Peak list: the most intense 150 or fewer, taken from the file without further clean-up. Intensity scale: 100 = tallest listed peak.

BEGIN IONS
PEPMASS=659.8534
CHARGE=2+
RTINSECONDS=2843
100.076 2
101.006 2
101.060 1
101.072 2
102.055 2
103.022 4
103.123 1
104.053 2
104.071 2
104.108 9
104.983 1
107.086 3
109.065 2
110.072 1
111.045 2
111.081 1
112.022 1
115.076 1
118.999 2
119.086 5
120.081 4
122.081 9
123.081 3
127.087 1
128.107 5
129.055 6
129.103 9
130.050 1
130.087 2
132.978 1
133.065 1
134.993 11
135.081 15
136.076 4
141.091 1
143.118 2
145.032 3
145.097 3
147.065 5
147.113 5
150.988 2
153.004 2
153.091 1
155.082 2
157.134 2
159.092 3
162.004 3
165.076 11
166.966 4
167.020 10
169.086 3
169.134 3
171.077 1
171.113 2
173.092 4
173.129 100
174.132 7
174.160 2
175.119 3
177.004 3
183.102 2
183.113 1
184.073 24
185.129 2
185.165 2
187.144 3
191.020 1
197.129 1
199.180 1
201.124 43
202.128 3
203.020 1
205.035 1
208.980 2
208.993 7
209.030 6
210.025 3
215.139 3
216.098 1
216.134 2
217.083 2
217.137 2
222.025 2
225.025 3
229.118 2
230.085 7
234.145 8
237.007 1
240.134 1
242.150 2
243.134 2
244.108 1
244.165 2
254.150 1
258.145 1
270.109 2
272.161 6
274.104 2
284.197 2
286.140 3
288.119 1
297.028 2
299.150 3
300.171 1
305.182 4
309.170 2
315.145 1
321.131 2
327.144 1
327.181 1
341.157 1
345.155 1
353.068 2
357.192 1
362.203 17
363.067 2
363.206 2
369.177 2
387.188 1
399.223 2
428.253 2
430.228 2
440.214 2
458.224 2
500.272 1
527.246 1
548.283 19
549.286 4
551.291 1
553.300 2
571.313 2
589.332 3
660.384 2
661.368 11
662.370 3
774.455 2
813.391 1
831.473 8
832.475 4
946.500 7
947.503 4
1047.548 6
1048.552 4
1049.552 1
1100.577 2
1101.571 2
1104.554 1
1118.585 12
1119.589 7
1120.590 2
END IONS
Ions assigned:
m/z 147.113: y1 +K
m/z 234.145: y2 +S
m/z 305.182: y3 +A
m/z 362.203: y4 +G
m/z 548.283: y5 +W
m/z 774.455: y7 +LL
m/z 831.473: y8 +G
m/z 946.500: y9 +D
m/z 1047.548: y10 +T
m/z 1118.585: y11 +A
m/z 201.124: b2 +SI
m/z 272.161: b3 +A
m/z 129.103: y1-H2O
m/z 130.087: y1-NH3
m/z 216.134: y2-H2O
m/z 1100.577: y11-H2O
m/z 183.113: b2-H2O
m/z 254.150: b3-H2O
m/z 527.246: b6-H2O
m/z 173.129: a2
m/z 244.165: a3
m/z 143.118: internal GL-CO
m/z 145.097: internal AT-CO
m/z 155.082: internal AT-H2O
m/z 157.134: internal IA-CO
m/z 171.113: internal GL
m/z 173.092: internal AT
m/z 185.129: internal IA
m/z 216.098: internal GAS
m/z 217.083: internal TD
m/z 244.108: internal WG
m/z 270.109: internal ATD-H2O
m/z 274.104: internal TDG
m/z 284.197: internal GLL
m/z 286.140: internal DGL
m/z 288.119: internal ATD
m/z 300.171: internal LW
m/z 315.145: internal WGA
m/z 357.192: internal LWG
m/z 387.188: internal TDGL
m/z 399.223: internal DGLL
m/z 159.092: immonium W
m/z 174.132: a2 13C
m/z 202.128: b2 13C
m/z 363.206: y4 13C
m/z 549.286: y5 13C
m/z 832.475: y8 13C
m/z 947.503: y9 13C
m/z 1048.552: y10 13C
m/z 1049.552: y10 13C2
m/z 1101.571: y11-H2O 13C
m/z 1119.589: y11 13C
m/z 1120.590: y11 13C2
Ranked matches:
  SIATDGLLWGASK [near certain]
Modified residues: none | Mass error: -0.5 ppm | Explained intensity: 53% | Bonds covered: 10 of 12 | Measured neutral mass: 1317.692 Da | Residues the ladder does not order: S1-I2

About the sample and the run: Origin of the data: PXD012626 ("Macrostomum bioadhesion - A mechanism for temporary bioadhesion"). Organism(s): Macrostomum lignano. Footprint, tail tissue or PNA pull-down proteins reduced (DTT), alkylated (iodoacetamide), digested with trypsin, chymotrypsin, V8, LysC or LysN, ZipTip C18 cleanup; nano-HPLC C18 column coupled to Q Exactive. The digesting enzyme was trypsin. For these measurements the instrument was Q Exactive and fragmentation was done by HCD.